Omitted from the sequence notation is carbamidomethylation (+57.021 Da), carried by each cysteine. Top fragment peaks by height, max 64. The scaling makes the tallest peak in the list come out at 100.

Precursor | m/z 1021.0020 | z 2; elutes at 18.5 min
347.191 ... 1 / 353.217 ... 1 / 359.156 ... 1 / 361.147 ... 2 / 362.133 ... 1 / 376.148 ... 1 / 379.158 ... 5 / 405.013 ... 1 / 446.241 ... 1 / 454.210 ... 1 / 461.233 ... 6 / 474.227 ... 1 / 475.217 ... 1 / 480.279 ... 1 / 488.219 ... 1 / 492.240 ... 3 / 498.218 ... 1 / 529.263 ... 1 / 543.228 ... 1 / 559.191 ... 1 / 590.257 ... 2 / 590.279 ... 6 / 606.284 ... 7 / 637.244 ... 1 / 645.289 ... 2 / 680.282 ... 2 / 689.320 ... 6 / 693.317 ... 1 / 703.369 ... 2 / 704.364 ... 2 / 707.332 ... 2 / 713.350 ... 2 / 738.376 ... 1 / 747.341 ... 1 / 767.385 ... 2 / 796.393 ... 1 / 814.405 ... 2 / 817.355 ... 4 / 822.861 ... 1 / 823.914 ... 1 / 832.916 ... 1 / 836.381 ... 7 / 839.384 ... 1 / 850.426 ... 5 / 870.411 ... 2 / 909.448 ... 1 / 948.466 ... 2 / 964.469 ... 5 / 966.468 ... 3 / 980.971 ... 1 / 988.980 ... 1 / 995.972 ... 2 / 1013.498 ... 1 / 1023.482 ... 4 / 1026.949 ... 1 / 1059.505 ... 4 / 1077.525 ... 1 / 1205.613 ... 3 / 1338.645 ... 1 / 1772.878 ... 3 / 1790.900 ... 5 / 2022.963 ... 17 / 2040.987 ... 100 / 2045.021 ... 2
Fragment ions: y3 at 347.191, y4 at 461.233, y5 at 590.279, y6 at 703.369, y7 at 850.426, y8 at 964.469, y10 at 1205.613, y15 at 1790.900, b3 at 379.158, b4 at 492.240, b5 at 606.284, b6 at 707.332, b7 at 836.381, b9 at 1077.525, b11 at 1338.645, y15-H2O at 1772.878, b3-H2O at 361.147, b3-NH3 at 362.133, b4-H2O at 474.227, b4-NH3 at 475.217, b6-H2O at 689.320, b9-H2O at 1059.505, p at 2040.987, internal TEQ at 359.156
Interpretation: YSQLNTEQINFLENEAK
Reliability: probable
Next best: none
PTMs: none
Molecular formula: C89H137N23O32
Error: +4.6 ppm
Share of listed intensity explained: 69%
Bond coverage: 12 of 16
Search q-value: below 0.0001
Source protein: Uncharacterized protein YMR160W (YMR160W, Q03823)
Protein positions: 111-127
Organism: Saccharomyces cerevisiae

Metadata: Sample source (organism): Saccharomyces cerevisiae. Sample details: strain: BY4741; material: isolated vacuoles; genotype: wild type; time: stationary phase. Digest: trypsin. Note that the instrument was timsTOF Pro.